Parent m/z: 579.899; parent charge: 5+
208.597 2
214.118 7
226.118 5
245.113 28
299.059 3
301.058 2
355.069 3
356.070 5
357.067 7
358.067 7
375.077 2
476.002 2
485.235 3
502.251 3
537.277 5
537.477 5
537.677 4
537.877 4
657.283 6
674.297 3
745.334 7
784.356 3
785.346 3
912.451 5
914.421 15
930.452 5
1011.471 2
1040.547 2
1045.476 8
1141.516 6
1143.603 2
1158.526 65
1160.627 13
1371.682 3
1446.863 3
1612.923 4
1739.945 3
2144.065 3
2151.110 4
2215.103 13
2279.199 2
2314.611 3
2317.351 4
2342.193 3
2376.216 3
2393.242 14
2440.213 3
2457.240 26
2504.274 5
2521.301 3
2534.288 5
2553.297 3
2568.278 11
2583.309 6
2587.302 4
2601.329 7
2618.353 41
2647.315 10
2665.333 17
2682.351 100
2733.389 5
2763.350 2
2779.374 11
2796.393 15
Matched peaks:
- b2, 214.118
- y22^5+, 537.277
- y22^5+ 13C, 537.477
- y22^5+ 13C2, 537.677
- y22^5+ 13C3, 537.877
- y6, 784.356
- y7, 912.451
- y8, 1040.547
- y17, 2144.065
- y18-CH4SO, 2151.110
- y18, 2215.103
- y19-CH4SO, 2279.199
- y20-CH4SO, 2393.242
- y20-NH3, 2440.213
- y20, 2457.240
- y21-CH4SO, 2521.301
- y21-NH3, 2568.278
- y22-CH4SO, 2618.353
- y22-NH3, 2665.333
- y22, 2682.351
- y23-NH3, 2779.374
- y23, 2796.393
Candidate: VNPQNKAARLQISM[Oxidation]C[Carbamidomethyl]QKKAKEH[Carbamidomethyl]NE (0.20); or VNPQNKAARLQISM[Oxidation]C[Carbamidomethyl]QKKAK[Carbamidomethyl]EHNE (0.10); or something else (0.70)
Positional isomers that this scan does not fully resolve.

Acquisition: Source species: Homo sapiens. Recorded for this sample: strain: HEK 293T cells (expression host); material: purified recombinant Sgk3 protein; extract: GluC digest. The peptides come from proteins digested with Glu-C. MS instrument: Q Exactive. Where isotope peaks gave a fragment's charge, it was converted to its singly charged m/z.